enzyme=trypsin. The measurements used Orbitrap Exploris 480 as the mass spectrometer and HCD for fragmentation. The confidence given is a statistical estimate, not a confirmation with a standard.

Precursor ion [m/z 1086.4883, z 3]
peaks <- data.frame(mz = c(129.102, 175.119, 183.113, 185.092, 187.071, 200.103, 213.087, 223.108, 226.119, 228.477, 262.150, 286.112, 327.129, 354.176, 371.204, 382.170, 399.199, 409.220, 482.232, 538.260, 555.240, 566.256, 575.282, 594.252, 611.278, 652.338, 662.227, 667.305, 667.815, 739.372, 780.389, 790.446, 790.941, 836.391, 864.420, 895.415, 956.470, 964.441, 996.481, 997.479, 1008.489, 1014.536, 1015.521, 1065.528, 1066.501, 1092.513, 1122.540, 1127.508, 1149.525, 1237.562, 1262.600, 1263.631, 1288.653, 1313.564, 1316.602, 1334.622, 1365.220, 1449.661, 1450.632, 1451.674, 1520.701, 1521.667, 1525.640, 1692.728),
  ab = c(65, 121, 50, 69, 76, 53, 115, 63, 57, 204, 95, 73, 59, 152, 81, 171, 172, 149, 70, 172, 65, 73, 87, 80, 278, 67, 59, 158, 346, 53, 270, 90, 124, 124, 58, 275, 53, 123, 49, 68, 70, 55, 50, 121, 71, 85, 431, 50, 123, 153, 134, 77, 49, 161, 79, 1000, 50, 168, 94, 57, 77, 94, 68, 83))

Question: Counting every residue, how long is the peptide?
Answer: 33 residues in total.

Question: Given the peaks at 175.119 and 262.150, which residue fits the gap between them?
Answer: The distance between the peaks is 87.031, which fits the residue mass of serine (S), 87.032.

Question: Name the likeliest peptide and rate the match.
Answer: LGGGNPDPGAQQGISSEGDADPDGGLDLEEFSR
Certainty: 99%
Close rivals: none close

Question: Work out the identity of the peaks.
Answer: 175.119 = y1 | 185.092 = int(PD-CO) | 187.071 = int(EG) | 200.103 = int(AQ) | 213.087 = int(PD) | 226.119 = int(PGA) | 262.150 = y2 | 286.112 = int(GGGN) | 327.129 = int(NPD) | 354.176 = int(PGAQ) | 371.204 = a5 | 382.170 = b5-NH3 | 399.199 = b5 | 409.220 = y3 | 482.232 = int(PGAQQ) | 538.260 = y4 | 555.240 = int(PDGGLD) | 566.256 = int(PDPGAQ) | 594.252 = b7-NH3 | 611.278 = b7 | 667.305 = y5 | 667.815 = y12 2+ | 780.389 = y6 | 836.391 = b10 | 895.415 = y7 | 964.441 = b11 | 1008.489 = y8 | 1065.528 = y9 | 1092.513 = b12 | 1122.540 = y10 | 1149.525 = b13 | 1237.562 = y11 | 1262.600 = b14 | 1316.602 = y12-H2O | 1334.622 = y12 | 1449.661 = y13 | 1520.701 = y14 | 1692.728 = y16

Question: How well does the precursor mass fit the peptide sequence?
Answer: Calculated m/z 1086.4870 implies an error of +1.2 ppm.

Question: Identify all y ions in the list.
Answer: y1, y2, y3, y4, y5, y6, y7, y8, y9, y10, y11, y12, y13, y14 and y16.

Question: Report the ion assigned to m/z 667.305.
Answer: The m/z 667.305 peak is y5, meaning the last 5 residues (EEFSR), charge 1+.